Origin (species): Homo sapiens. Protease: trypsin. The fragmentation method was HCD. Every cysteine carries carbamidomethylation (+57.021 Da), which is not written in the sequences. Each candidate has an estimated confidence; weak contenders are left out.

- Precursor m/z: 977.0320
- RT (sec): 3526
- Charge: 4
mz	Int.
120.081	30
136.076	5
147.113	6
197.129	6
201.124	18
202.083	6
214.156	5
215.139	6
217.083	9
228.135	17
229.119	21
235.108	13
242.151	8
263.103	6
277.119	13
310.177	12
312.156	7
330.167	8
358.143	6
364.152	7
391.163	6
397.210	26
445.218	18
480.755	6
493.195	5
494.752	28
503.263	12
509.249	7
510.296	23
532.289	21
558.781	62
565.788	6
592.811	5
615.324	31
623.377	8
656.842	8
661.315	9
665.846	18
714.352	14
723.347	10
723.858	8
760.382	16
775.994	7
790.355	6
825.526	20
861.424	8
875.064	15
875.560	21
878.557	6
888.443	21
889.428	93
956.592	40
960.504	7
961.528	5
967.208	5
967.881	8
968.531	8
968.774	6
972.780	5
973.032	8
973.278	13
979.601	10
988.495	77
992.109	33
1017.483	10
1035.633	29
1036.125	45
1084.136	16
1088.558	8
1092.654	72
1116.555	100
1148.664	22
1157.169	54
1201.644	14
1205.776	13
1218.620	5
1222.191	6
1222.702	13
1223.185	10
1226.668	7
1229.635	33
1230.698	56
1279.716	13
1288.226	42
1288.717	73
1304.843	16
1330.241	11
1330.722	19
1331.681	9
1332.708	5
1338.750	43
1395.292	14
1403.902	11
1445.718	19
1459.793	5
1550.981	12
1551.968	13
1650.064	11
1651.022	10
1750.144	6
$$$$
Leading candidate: VEFRPMEVQLTDFENSAYVVFVVLLTRVILSYK
Confidence: 99%
Calculated monoisotopic mass: 3904.0849 Da
Share of listed intensity explained: 88%
Bond coverage: 27 of 32
Protein's organism: Homo sapiens
Observed mass: 3904.099 Da
Residues whose order the peaks leave open: V1-E2, F3-R4, P5-M6, R27-V28
Identified fragments: 120.081 [Imm-F], 136.076 [Imm-Y], 147.113 [y1], 197.129 [int LT-H2O], 201.124 [a2], 202.083 [int NS], 214.156 [int QL-CO], 215.139 [int LT], 217.083 [int TD], 228.135 [int VQ], 229.119 [b2], 235.108 [int AY], 242.151 [int QL], 263.103 [int DF], 277.119 [int EF], 310.177 [y2], 312.156 [int LTD-H2O], 330.167 [int LTD], 358.143 [int PME], 364.152 [int TDF], 391.163 [int FEN], 397.210 [y3], 445.218 [b7^2], 493.195 [int TDFE], 494.752 [b8^2], 510.296 [y4], 532.289 [b4], 558.781 [b9^2], 615.324 [b10^2], 623.377 [y5], 656.842 [b11-H2O^2], 665.846 [b11^2], 714.352 [b12-H2O^2], 760.382 [b6], 775.994 [y13^2], 825.526 [y14^2], 861.424 [b14^2], 875.064 [y15^2], 875.560 [y15^2 iso1], 878.557 [y7], 889.428 [b7], 956.592 [y16^2], 960.504 [a8], 972.780 [precursor-NH3^4], 973.032 [precursor-NH3^4 iso1], 973.278 [precursor-NH3^4 iso2], 979.601 [y8], 988.495 [b8], 992.109 [y17^2], 1035.633 [y18^2], 1036.125 [y18^2 iso1], 1084.136 [y19-NH3^2], 1088.558 [a9], 1092.654 [y19^2], 1116.555 [b9], 1148.664 [y20-NH3^2], 1157.169 [y20^2], 1201.644 [a10], 1205.776 [y10], 1222.191 [y21-NH3^2], 1222.702 [y21-NH3^2 iso1], 1229.635 [b10], 1230.698 [y21^2], 1279.716 [y22-NH3^2], 1288.226 [y22^2], 1288.717 [y22^2 iso1], 1304.843 [y11], 1330.241 [y23-NH3^2], 1338.750 [y23^2], 1395.292 [y24^2], 1403.902 [y12], 1445.718 [b12], 1550.981 [y13], 1650.064 [y14]